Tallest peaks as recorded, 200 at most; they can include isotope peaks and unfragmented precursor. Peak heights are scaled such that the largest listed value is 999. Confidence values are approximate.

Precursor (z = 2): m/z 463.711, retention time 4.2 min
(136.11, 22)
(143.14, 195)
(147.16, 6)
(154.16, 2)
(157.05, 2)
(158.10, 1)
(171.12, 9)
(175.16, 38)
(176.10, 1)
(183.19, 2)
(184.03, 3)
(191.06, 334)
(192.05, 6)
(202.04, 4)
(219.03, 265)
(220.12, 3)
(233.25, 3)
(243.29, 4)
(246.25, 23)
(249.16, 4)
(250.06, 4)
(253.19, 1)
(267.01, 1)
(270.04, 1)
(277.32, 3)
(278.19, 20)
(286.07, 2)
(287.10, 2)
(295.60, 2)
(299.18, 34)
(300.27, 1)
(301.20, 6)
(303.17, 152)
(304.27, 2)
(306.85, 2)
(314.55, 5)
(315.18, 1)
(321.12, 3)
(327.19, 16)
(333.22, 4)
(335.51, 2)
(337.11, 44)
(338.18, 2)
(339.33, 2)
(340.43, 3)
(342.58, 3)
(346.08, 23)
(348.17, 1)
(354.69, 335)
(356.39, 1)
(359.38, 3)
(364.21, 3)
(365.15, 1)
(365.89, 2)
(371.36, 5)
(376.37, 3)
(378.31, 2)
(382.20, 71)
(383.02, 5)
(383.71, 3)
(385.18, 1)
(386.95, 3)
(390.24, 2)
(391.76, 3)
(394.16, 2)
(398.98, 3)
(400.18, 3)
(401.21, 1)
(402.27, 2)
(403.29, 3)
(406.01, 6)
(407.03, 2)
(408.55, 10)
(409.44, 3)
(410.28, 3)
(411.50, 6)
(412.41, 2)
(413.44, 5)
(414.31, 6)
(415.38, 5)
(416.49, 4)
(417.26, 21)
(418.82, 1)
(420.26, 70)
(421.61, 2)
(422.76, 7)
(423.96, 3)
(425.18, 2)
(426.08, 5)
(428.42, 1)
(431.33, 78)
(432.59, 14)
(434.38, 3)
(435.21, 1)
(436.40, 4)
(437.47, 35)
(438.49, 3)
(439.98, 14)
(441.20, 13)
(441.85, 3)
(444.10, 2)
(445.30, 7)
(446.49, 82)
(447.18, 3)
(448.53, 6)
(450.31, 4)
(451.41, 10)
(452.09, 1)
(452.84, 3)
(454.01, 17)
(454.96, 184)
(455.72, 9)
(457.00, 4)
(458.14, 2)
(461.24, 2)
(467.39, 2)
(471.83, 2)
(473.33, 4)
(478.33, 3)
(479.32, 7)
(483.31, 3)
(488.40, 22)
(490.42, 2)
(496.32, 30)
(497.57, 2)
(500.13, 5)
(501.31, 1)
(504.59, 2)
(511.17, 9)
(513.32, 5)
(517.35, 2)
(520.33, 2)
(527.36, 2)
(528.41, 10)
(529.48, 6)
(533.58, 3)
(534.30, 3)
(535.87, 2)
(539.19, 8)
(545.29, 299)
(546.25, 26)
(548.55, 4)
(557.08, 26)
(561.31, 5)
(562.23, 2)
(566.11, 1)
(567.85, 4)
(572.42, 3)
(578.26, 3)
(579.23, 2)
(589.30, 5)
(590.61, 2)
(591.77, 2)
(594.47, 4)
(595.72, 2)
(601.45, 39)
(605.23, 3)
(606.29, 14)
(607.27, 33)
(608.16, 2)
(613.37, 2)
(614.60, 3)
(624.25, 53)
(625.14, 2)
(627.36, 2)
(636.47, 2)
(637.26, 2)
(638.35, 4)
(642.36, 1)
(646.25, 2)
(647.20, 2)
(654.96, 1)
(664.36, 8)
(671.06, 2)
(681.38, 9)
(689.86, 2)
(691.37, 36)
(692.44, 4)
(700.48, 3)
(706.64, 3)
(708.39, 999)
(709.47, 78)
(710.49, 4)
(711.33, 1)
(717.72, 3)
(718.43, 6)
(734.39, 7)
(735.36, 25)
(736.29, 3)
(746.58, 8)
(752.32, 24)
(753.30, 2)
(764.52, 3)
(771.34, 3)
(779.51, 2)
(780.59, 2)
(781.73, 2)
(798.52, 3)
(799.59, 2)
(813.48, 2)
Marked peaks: 175.16 y1; 246.25 y2; 303.17 y3; 431.33 y4; 545.29 y5; 708.39 y6; 354.69 y6^2+; 420.26 y7^2+; 219.03 b2; 382.20 b3; 496.32 b4; 624.25 b5; 752.32 b7; 691.37 y6-17; 607.27 b5-17; 735.36 b7-17; 191.06 a2; 454.96 p-18^2+; 136.11 immonium Y; 383.02 b3 M+1; 546.25 y5 M+1; 608.16 b5-17 M+1; 625.14 b5 M+1; 692.44 y6-17 M+1; 709.47 y6 M+1; 736.29 b7-17 M+1; 753.30 b7 M+1
Putative peptide: SMYNQGAR
Chance of being right: 0.99
PTMs: none
Elemental formula: C37H59N13O13S
Theoretical neutral mass: 925.4076 Da
Bonds covered: 7 of 7
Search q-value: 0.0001

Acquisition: Sample source (organism): Trypanosoma brucei brucei TREU927. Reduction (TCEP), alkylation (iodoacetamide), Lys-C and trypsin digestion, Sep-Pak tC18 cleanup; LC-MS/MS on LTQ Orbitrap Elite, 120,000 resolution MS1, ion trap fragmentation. Sample details: strain: TREU927; material: affinity-purified mitoribosomal small subunit assembly intermediate. For digestion, trypsin was used. The mass spectrometer was LTQ Orbitrap Elite. Fragments were measured at unit resolution, so match them within 0.5 m/z.